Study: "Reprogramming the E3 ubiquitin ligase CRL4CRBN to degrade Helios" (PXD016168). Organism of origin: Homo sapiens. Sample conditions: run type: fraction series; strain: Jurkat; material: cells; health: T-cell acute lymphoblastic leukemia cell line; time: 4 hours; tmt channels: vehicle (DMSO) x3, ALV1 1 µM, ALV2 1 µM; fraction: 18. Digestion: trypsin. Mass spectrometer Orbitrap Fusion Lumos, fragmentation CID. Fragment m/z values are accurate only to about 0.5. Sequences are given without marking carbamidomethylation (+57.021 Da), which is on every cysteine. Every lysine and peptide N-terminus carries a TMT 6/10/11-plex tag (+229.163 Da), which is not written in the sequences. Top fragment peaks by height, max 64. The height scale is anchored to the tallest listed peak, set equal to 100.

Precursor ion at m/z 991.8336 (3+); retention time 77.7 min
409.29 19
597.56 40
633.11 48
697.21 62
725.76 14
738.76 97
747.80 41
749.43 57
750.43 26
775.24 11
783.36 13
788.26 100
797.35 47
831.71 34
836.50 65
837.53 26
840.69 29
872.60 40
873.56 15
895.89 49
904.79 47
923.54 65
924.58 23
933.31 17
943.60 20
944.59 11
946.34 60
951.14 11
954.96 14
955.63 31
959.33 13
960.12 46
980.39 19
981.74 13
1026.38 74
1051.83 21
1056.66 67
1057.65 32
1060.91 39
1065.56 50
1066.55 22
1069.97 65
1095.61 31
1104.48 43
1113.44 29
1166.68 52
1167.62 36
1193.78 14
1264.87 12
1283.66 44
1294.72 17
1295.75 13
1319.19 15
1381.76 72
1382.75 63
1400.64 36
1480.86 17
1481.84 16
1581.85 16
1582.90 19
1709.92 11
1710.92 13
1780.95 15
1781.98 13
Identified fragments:
- y3, 409.29
- b9++, 597.56
- b10++, 633.11
- b11++, 697.21
- b12++, 747.80
- y6, 749.43
- y6 isotope, 750.43
- b13-H2O++, 788.26
- b13++, 797.35
- b14-H2O++, 831.71
- y7, 836.50
- y7 isotope, 837.53
- b14++, 840.69
- b6, 872.60
- b6 isotope, 873.56
- b15++, 904.79
- y8, 923.54
- y8 isotope, 924.58
- b7, 943.60
- b7 isotope, 944.59
- b16-H2O++, 946.34
- b16++, 954.96
- b17-H2O++, 981.74
- b18++, 1026.38
- y20++, 1051.83
- b8, 1056.66
- b8 isotope, 1057.65
- y10, 1065.56
- y10 isotope, 1066.55
- b19++, 1069.97
- b20++, 1113.44
- y11, 1166.68
- y11 isotope, 1167.62
- b9, 1193.78
- b10, 1264.87
- y12, 1294.72
- y12 isotope, 1295.75
- y13, 1381.76
- y13 isotope, 1382.75
- b25++, 1400.64
- y14, 1480.86
- y14 isotope, 1481.84
- y15, 1581.85
- y15 isotope, 1582.90
- y16, 1709.92
- y16 isotope, 1710.92
- y17, 1780.95
- y17 isotope, 1781.98
Top candidate: NQTALDALHAQTVSQTAASSPQDAYR
Chance of being right: 0.99
Mods: only the fixed ones; Molecular formula: C122[13C]4H202N37[15N]O45; Explained intensity: 77%; Backbone bonds with an ion: 16 of 25; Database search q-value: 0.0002; Protein: Histone-lysine N-methyltransferase, H3 lysine-79 specific (DOT1L, Q8TEK3); Residues: 429-454; Precursor neutral mass: 2972.479 Da